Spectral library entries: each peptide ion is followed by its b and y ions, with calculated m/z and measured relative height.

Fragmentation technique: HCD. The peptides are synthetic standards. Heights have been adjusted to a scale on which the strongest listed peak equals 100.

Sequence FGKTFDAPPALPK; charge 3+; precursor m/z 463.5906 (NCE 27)
<peaks>
- 147.1128 [3] = y1
- 205.0972 [3] = b2
- 244.1656 [42] = y2
- 263.1734 [6] = y5^2
- 311.6998 [88] = y6^2
- 333.1921 [3] = b3
- 347.2183 [2] = y7^2
- 348.6712 [14] = b6^2
- 357.2496 [7] = y3
- 384.1898 [13] = b7^2
- 428.2867 [5] = y4
- 432.7162 [4] = b8^2
- 434.2398 [3] = b4
- 481.2425 [1] = b9^2
- 516.7611 [1] = b10^2
- 525.3395 [100] = y5
- 581.3082 [5] = b5
- 592.8373 [2] = y11^2
- 621.3481 [12] = y12^2
- 622.3923 [64] = y6
- 693.4294 [7] = y7
- 696.3351 [18] = b6
- 767.3723 [49] = b7
- 808.4564 [3] = y8
- 955.5247 [1] = y9
- 1032.5149 [1] = b10
- 1056.5724 [2] = y10
</peaks>

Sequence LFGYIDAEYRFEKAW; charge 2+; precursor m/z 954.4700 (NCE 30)
<peaks>
- 205.0972 [21] = y1
- 261.1598 [75] = b2
- 276.1343 [19] = y2
- 318.1812 [100] = b3
- 404.2292 [24] = y3
- 481.2445 [39] = b4
- 533.2719 [4] = y4
- 594.3286 [6] = b5
- 600.2958 [5] = y9^2
- 657.8093 [3] = y10^2
- 680.3402 [4] = y5
- 709.3555 [5] = b6
- 714.3513 [8] = y11^2
- 752.8590 [2] = b12^2
- 780.3926 [1] = b7
- 795.8830 [12] = y12^2
- 816.9065 [5] = b13^2
- 824.3937 [21] = y13^2
- 836.4413 [11] = y6
- 852.4250 [35] = b14^2
- 897.9279 [13] = y14^2
- 909.4352 [2] = b8
- 999.5047 [25] = y7
- 1128.5472 [19] = y8
- 1199.5844 [33] = y9
- 1228.5997 [4] = b10
- 1314.6113 [65] = y10
- 1375.6681 [2] = b11
- 1427.6954 [36] = y11
- 1504.7107 [8] = b12
- 1590.7587 [4] = y12
- 1632.8057 [4] = b13
- 1647.7802 [19] = y13
</peaks>

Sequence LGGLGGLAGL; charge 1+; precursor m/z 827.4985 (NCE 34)
<peaks>
- 132.1019 [7] = y1
- 171.1128 [18] = b2
- 189.1234 [12] = y2
- 228.1343 [100] = b3
- 260.1605 [27] = y3
- 341.2183 [20] = b4
- 373.2445 [6] = y4
- 398.2398 [19] = b5
- 430.2660 [4] = y5
- 455.2613 [73] = b6
- 487.2875 [7] = y6
- 568.3453 [15] = b7
- 600.3715 [2] = y7
- 639.3824 [10] = b8
- 657.3930 [2] = y8
- 696.4039 [5] = b9
- 714.4145 [3] = y9
</peaks>

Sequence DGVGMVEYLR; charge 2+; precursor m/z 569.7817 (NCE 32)
<peaks>
- 173.0557 [9] = b2
- 175.1190 [8] = y1
- 272.1241 [9] = b3
- 288.2030 [3] = y2
- 329.1456 [7] = b4
- 340.1923 [1] = y5^2
- 405.7126 [1] = y6^2
- 451.2664 [11] = y3
- 460.1860 [2] = b5
- 483.7575 [1] = y8^2
- 512.2682 [1] = y9^2
- 559.2545 [1] = b6
- 580.3090 [23] = y4
- 679.3774 [36] = y5
- 688.2971 [1] = b7
- 810.4178 [15] = y6
- 867.4393 [100] = y7
- 966.5077 [2] = y8
- 1023.5292 [1] = y9
</peaks>

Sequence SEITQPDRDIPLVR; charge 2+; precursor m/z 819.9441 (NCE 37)
<peaks>
- 175.1190 [100] = y1
- 217.0819 [72] = b2
- 274.1874 [6] = y2
- 330.1660 [23] = b3
- 387.2714 [3] = y3
- 431.2137 [18] = b4
- 434.7718 [50] = y7^2
- 484.3242 [37] = y4
- 521.7437 [3] = b9^2
- 540.8116 [10] = y9^2
- 559.2722 [3] = b5
- 597.4083 [94] = y5
- 604.8409 [4] = y10^2
- 626.8120 [1] = b11^2
- 655.3647 [5] = y11^2
- 711.9068 [22] = y12^2
- 776.4281 [2] = y13^2
- 868.5363 [3] = y7
- 927.4531 [5] = b8
- 1042.4800 [66] = b9
- 1080.6160 [4] = y9
- 1155.5641 [17] = b10
- 1365.7009 [10] = b12
- 1464.7693 [6] = b13
</peaks>

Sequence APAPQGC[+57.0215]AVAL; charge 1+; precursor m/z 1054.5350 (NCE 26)
<peaks>
- 169.0972 [2] = b2
- 337.1870 [1] = b4
- 465.2456 [15] = b5
- 522.2671 [9] = b6
- 682.2977 [21] = b7
- 753.3348 [32] = b8
- 815.4080 [100] = y8
- 852.4033 [99] = b9
- 886.4451 [20] = y9
- 923.4404 [56] = b10
- 983.4979 [11] = y10
</peaks>

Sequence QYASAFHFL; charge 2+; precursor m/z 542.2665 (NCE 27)
<peaks>
- 132.1019 [21] = y1
- 279.1703 [45] = y2
- 292.1292 [24] = b2
- 416.2292 [43] = y3
- 476.7192 [23] = b8^2
- 563.2977 [45] = y4
- 634.3348 [50] = y5
- 721.3668 [92] = y6
- 792.4039 [100] = y7
</peaks>

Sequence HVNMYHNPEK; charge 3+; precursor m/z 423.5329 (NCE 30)
<peaks>
- 147.1128 [35] = y1
- 187.1077 [1] = y3^2
- 237.1346 [35] = b2
- 244.1292 [2] = y4^2
- 276.1554 [7] = y2
- 312.6586 [13] = y5^2
- 351.1775 [29] = b3
- 373.2082 [38] = y3
- 391.6738 [46] = b6^2
- 394.1903 [1] = y6^2
- 448.6952 [100] = b7^2
- 459.7105 [2] = y7^2
- 482.2180 [39] = b4
- 487.2511 [27] = y4
- 497.2216 [14] = b8^2
- 516.7320 [10] = y8^2
- 561.7429 [10] = b9^2
- 566.2662 [9] = y9^2
- 624.3100 [20] = y5
- 645.2814 [50] = b5
- 782.3403 [13] = b6
- 787.3734 [8] = y6
- 896.3832 [9] = b7
- 918.4138 [2] = y7
</peaks>

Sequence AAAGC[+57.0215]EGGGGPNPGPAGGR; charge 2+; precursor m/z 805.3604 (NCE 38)
<peaks>
- 143.0815 [16] = b2
- 175.1190 [8] = y1
- 214.1186 [6] = b3
- 232.1404 [5] = y2
- 271.1401 [6] = b4
- 289.1619 [16] = y3
- 360.1990 [3] = y4
- 431.1707 [2] = b5
- 440.2252 [3] = y10^2
- 457.2518 [25] = y5
- 497.2467 [2] = y12^2
- 514.2732 [16] = y6
- 560.2133 [1] = b6
- 611.3260 [100] = y7
- 725.3689 [4] = y8
- 822.4217 [21] = y9
- 879.4431 [16] = y10
- 936.4646 [16] = y11
- 993.4861 [19] = y12
- 1050.5076 [49] = y13
- 1179.5502 [21] = y14
- 1339.5808 [5] = y15
- 1396.6023 [7] = y16
- 1467.6394 [2] = y17
</peaks>

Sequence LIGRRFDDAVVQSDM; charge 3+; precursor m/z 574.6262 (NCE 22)
<peaks>
- 150.0583 [35] = y1
- 265.0853 [21] = y2
- 284.1969 [3] = b3
- 352.1173 [11] = y3
- 480.1759 [4] = y4
- 522.7829 [3] = b9^2
- 572.3171 [31] = b10^2
- 621.8513 [48] = b11^2
- 685.8806 [63] = b12^2
- 729.3966 [39] = b13^2
- 786.9101 [100] = b14^2
</peaks>